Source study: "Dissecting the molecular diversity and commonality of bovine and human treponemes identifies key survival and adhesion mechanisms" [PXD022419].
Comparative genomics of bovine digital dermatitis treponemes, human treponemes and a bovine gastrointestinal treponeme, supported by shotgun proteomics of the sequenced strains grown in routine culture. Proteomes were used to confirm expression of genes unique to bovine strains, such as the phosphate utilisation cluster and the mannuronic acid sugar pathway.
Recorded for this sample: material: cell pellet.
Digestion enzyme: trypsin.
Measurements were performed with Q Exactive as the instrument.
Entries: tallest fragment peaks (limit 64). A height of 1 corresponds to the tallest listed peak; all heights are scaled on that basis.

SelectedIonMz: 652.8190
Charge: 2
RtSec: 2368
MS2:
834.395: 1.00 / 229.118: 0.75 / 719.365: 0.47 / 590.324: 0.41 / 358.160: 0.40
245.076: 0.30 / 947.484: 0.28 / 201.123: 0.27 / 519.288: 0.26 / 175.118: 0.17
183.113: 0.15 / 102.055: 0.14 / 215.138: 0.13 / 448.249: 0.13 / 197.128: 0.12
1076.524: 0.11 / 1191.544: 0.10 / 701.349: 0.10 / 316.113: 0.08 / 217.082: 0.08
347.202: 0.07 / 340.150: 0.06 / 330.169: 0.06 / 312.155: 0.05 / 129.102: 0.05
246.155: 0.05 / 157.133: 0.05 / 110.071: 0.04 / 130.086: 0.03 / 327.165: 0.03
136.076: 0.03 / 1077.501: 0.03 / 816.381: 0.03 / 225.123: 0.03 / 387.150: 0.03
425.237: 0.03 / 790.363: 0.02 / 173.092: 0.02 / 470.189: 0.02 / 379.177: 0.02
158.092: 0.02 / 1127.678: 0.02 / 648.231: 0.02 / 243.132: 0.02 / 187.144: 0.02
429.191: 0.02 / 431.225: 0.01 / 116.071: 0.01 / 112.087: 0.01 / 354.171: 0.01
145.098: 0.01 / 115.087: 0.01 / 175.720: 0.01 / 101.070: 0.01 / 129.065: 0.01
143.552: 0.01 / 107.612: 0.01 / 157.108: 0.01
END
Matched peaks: {"y1 +R": 175.118, "y2 +A": 246.155, "y3 +T": 347.202, "y4 +T": 448.249, "y5 +A": 519.288, "y6 +A": 590.324, "y7 +E": 719.365, "y8 +D": 834.395, "y9 +I": 947.484, "y10 +E": 1076.524, "y11 +D": 1191.544, "b2 +LD": 229.118, "b3 +E": 358.160, "y1-H2O": 157.108, "y1-NH3": 158.092, "y4-NH3": 431.225, "y7-H2O": 701.349, "y8-H2O": 816.381, "b3-H2O": 340.150, "a2": 201.123, "a3": 330.169, "int AT-CO": 145.098, "int AT": 173.092, "int EI-CO": 215.138, "int DE-CO": 217.082, "int EI-H2O": 225.123, "int EI": 243.132, "int DE": 245.076, "int DEA": 316.113, "int DEAA": 387.150, "imm E": 102.055, "imm R-NH3": 112.087}
Sequence: LDEIDEAATTAR (99%)
Chemical formula: C53H89N15O23
Explained intensity: 87%
Measured neutral mass: 1303.623 Da
Stretches of unproven order: none